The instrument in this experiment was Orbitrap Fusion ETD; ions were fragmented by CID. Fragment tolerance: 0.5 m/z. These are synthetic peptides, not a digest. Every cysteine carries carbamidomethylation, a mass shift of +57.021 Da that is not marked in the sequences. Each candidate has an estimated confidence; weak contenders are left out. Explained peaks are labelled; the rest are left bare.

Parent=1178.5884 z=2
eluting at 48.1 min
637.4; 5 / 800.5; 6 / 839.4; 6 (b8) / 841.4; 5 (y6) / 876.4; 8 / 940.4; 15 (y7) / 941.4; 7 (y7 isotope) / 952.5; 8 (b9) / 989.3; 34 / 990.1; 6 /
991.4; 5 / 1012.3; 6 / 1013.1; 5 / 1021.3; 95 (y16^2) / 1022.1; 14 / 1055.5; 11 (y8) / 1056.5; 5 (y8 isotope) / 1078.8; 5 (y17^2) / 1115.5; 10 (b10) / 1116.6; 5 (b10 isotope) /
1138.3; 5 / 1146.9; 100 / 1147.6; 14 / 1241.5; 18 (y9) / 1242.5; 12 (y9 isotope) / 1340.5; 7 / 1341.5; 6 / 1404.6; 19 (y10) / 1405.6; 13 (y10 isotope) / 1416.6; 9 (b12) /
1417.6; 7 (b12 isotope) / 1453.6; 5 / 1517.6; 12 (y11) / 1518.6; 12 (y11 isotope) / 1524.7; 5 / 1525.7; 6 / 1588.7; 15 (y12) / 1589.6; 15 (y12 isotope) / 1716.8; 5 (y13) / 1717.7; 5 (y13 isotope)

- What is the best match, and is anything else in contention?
  SLDPVQKALYWDVM[Oxidation]LENYR
Posterior probability: 99%

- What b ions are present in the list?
  b8, b9, b10 and b12.